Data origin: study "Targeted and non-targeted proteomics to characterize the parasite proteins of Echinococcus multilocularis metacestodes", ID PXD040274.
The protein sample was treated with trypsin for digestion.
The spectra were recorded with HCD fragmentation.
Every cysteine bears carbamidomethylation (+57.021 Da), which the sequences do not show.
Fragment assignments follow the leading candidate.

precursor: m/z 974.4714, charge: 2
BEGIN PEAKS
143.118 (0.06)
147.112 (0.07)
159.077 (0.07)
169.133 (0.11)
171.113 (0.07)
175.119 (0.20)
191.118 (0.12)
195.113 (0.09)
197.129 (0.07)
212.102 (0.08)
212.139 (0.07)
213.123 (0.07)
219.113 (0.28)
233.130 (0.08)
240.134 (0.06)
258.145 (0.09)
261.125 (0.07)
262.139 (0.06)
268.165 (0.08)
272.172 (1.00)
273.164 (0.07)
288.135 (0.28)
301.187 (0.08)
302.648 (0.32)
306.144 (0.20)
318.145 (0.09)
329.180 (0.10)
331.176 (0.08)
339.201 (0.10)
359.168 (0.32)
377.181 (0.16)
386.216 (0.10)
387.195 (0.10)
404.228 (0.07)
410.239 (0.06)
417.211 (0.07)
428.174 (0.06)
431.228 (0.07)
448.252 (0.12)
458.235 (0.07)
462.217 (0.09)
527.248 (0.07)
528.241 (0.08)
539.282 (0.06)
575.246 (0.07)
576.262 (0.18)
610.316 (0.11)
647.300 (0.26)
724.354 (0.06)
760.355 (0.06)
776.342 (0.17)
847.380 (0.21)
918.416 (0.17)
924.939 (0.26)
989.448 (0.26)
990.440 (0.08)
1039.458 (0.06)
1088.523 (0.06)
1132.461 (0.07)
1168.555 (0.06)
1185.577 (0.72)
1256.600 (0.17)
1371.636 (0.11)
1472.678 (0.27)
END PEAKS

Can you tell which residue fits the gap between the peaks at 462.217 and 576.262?
Observed 114.045, residue mass 114.043, matched to asparagine (N).

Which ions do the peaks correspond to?
147.112 (y1) | 262.139 (y2) | 462.217 (y4) | 576.262 (y5) | 647.300 (y6) | 776.342 (y7) | 847.380 (y8) | 918.416 (y9) | 989.448 (y10) | 1088.523 (y11) | 1185.577 (y12) | 1256.600 (y13) | 1371.636 (y14) | 1472.678 (y15) | 219.113 (b2) | 306.144 (b3) | 377.181 (b4) | 1168.555 (y12-NH3) | 288.135 (b3-H2O) | 359.168 (b4-H2O) | 458.235 (b5-H2O) | 191.118 (a2) | 143.118 (internal AV-CO) | 159.077 (internal AS) | 169.133 (internal PV-CO) | 171.113 (internal AV) | 197.129 (internal PV) | 240.134 (internal SAV-H2O) | 258.145 (internal SAV) | 268.165 (internal APV) | 329.180 (internal ASAV) | 339.201 (internal APVA) | 410.239 (internal PVAAA) | 539.282 (internal PVAAAE)

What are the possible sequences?
FASAVTDAPVAAAEANAEDK (99%)

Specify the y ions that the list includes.
y1, y2, y4, y5, y6, y7, y8, y9, y10, y11, y12, y13, y14 and y15.

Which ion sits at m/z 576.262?
m/z: 576.262 | Ion: y5 | Description: the last 5 residues (NAEDK), charge 1+

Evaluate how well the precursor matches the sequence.
Against the calculated m/z of 974.4684, the error is +3.1 ppm.

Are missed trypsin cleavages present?
No missed cleavages.